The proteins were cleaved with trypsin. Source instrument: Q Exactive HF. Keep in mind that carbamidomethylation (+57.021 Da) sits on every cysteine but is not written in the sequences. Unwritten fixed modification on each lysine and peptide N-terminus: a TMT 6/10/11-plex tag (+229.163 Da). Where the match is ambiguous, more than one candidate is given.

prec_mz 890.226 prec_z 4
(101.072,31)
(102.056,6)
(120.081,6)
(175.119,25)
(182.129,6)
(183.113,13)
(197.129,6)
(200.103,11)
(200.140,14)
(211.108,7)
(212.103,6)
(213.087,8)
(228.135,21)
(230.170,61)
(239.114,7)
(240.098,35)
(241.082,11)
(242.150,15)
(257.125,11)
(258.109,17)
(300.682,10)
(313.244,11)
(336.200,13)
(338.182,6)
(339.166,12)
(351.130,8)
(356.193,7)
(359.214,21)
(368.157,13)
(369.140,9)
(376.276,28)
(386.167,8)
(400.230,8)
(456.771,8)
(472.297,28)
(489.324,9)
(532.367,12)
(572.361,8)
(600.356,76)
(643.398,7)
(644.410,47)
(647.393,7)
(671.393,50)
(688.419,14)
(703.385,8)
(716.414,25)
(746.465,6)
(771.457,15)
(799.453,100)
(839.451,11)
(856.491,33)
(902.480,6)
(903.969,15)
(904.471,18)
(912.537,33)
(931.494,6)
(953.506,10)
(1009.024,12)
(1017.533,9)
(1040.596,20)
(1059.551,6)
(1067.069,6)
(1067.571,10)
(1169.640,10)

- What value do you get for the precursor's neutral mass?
  Mass (neutral) 3556.875 Da, computed as (m/z − 1.00728) × 4.

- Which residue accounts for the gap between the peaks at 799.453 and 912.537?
  The spacing comes out at 113.084. That corresponds to leucine or isoleucine (L/I), residue mass 113.084.

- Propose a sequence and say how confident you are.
  ELQAQLQEQQVQVEMDMSKPDLTAALR (99%)

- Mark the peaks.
  y1 (175.119), y6 (644.410), y8 (856.491), y11^2 (716.414), y13^2 (839.451), y14^2 (903.969), y15^2 (953.506), y16^2 (1017.533), y17^2 (1067.069), b1 (359.214), b2 (472.297), b3 (600.356), b4 (671.393), b5 (799.453), b6 (912.537), b7 (1040.596), b8 (1169.640), y16-17^2 (1009.024), a3 (572.361), a4 (643.398), a5 (771.457), internal QA (200.103), internal QV-28 (200.140), internal PD (213.087), internal QV (228.135), internal QE-18 (240.098), internal LQ (242.150), internal QQ (257.125), internal QE (258.109), internal QQV (356.193), internal QEQ-18 (368.157), internal QEQ (386.167), imm. Q (101.072), imm. E (102.056), intact tag (230.170), y14^2 isotope (904.471), y17^2 isotope (1067.571)

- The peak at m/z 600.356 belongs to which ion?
  The ion b3 accounts for m/z 600.356: the first 3 residues (ELQ), charge 1+.

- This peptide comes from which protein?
  Desmin (Des, P31001), residues 248 to 274.

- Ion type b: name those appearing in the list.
  b1, b2, b3, b4, b5, b6, b7 and b8.